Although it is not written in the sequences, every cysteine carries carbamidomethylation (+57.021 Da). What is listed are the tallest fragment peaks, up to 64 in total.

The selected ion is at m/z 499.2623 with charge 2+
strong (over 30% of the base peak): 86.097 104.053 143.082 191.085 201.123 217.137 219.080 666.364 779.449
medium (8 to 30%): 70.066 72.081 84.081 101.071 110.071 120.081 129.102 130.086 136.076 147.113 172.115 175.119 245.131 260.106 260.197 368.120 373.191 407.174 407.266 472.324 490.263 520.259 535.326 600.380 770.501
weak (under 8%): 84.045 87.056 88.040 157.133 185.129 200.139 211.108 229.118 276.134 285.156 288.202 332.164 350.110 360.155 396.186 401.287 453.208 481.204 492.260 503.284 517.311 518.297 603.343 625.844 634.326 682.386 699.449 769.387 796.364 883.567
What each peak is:
ion	m/z
Imm-Q-NH3	84.045
Imm-K-NH3	84.081
Imm-L/I	86.097
Imm-Q	101.071
Imm-M	104.053
Imm-F	120.081
y1-H2O	129.102
y1-NH3	130.086
y1	147.113
a2	191.085
int MI-CO	217.137
b2	219.080
int MI	245.131
int MQ	260.106
y2	260.197
int QF	276.134
b3	332.164
int IMQ	373.191
int MQF	407.174
y3	407.266
precursor-H2O++	490.263
y4-H2O	517.311
y4-NH3	518.297
int IMQF	520.259
y4	535.326
y5	666.364
y6	779.449
Peptide: SMIMQFIK 99%
Elemental formula: C45H76N10O11S2
Share of listed intensity explained: 61%
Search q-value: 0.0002
Protein: Dynamin (PSYICH_LOCUS11145, A0A9P0D2L6)
Species: Psylliodes chrysocephalus

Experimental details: Sample species: Psylliodes chrysocephalus. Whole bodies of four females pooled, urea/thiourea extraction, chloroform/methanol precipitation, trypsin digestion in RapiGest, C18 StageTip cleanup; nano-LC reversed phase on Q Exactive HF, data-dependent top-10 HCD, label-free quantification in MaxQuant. The sample: material: whole body, adult females (pool of 4). Peptides were produced with trypsin as the protease. These are HCD spectra.